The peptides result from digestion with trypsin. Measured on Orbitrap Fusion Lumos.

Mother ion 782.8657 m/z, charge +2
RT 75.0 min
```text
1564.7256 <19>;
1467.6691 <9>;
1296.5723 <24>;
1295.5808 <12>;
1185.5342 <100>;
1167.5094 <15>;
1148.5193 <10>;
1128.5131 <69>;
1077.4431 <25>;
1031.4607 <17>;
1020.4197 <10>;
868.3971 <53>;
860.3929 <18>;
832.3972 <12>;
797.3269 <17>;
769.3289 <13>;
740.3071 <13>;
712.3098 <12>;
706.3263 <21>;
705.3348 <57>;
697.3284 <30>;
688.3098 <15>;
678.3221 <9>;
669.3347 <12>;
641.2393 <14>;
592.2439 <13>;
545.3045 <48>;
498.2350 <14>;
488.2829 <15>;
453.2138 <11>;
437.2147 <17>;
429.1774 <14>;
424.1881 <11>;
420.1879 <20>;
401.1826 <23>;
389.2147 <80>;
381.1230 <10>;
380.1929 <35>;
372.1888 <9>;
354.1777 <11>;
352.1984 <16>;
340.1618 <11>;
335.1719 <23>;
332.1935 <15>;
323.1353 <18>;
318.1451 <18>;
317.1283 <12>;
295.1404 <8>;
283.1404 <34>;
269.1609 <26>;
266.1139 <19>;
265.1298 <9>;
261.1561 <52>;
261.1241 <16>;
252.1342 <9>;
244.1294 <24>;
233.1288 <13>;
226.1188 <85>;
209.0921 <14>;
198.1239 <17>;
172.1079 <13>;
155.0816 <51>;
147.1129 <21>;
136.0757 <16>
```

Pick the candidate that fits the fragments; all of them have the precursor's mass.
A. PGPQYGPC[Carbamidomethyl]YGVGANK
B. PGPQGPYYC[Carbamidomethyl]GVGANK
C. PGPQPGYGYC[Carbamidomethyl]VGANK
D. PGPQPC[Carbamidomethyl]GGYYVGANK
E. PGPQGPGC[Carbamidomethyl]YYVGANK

Candidate B: PGPQGPYYC[Carbamidomethyl]GVGANK. The counts of b and y ions that match are 15 for A, 20 for B, 14 for C, 11 for D and 14 for E.

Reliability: 99%
Peak annotations: imm(Y) = 136.0757; y1 = 147.1129; b2 = 155.0816; int PQ-CO = 198.1239; int PQ = 226.1188; int PY-CO = 233.1288; y2-NH3 = 244.1294; b3 = 252.1342; int PY = 261.1241; y2 = 261.1561; int GPQ = 283.1404; int C[Carbamidomethyl]GV = 317.1283; int GPY = 318.1451; y3 = 332.1935; int GPQG = 340.1618; a4 = 352.1984; y4-NH3 = 372.1888; b4 = 380.1929; int YC[Carbamidomethyl]G = 381.1230; y4 = 389.2147; b5-NH3 = 420.1879; int PYY = 424.1881; b5 = 437.2147; y5 = 488.2829; y6 = 545.3045; int PYYC[Carbamidomethyl]G = 641.2393; a7 = 669.3347; y7-NH3 = 688.3098; b7 = 697.3284; y7 = 705.3348; int PYYC[Carbamidomethyl]GV = 740.3071; a8 = 832.3972; b8 = 860.3929; y8 = 868.3971; b9 = 1020.4197; y9 = 1031.4607; b10 = 1077.4431; y10 = 1128.5131; y11 = 1185.5342; y12-NH3 = 1296.5723; y14 = 1467.6691; p = 1564.7256